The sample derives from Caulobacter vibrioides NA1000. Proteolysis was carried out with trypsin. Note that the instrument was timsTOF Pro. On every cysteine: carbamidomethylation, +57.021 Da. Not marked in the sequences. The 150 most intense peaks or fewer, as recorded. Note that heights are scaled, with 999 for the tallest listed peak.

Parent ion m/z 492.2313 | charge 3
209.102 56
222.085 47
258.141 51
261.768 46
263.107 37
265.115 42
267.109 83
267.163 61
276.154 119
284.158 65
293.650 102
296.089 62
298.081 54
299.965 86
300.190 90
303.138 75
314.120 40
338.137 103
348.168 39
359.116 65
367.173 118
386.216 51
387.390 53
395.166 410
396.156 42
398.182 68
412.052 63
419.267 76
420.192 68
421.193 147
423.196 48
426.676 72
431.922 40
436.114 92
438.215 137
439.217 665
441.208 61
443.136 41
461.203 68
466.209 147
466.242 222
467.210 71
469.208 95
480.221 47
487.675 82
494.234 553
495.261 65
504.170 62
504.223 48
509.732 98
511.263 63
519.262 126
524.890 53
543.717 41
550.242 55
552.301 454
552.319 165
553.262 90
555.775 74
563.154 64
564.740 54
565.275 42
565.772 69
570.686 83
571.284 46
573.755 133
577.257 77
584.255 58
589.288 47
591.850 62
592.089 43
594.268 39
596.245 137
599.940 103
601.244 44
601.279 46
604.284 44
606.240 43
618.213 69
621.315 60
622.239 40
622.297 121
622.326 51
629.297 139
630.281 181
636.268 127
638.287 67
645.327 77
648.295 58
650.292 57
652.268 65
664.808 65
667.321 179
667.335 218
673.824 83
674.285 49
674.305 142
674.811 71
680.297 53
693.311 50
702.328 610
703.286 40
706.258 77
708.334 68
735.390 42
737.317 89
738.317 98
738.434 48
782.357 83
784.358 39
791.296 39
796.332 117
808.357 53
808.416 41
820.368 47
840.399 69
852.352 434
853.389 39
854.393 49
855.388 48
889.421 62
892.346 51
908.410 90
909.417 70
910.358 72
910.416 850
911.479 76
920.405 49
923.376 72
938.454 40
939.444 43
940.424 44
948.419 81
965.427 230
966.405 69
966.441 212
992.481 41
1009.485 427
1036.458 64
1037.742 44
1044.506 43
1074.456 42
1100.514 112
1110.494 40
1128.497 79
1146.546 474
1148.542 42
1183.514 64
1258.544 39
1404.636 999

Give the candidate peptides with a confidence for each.
AGAEHVGADDLYEK
Certainty: 0.99

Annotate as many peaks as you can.
y2 at 276.154, y3 at 439.217, y4 at 552.301, y5 at 667.335, y6 at 782.357, y7 at 853.389, y8 at 910.416, y9 at 1009.485, y10 at 1146.546, y11^2 at 638.287, y12^2 at 673.824, y13^2 at 702.328, b5 at 466.209, b6 at 565.275, b7 at 622.297, b9 at 808.357, b10 at 923.376, b11 at 1036.458, y2-H2O at 258.141, y5-NH3 at 650.292, y11-NH3 at 1258.544, y11-H2O^2 at 629.297, y12-H2O^2 at 664.808, y13-H2O^2 at 693.311, b7-H2O at 604.284, b11-H2O^2 at 509.732, int GAEH at 395.166, int EHVG at 423.196, b5 M+1 at 467.210

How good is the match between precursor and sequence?
The calculated m/z comes out at 492.2318, for an error of -1.0 ppm.

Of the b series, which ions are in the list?
b5, b6, b7, b9, b10 and b11.

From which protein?
Large ribosomal subunit protein uL1 (rplA, B8H0P3), residues 88 to 101.

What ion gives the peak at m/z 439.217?
mz=439.217; ion=y3; description=the last 3 residues (YEK), charge 1+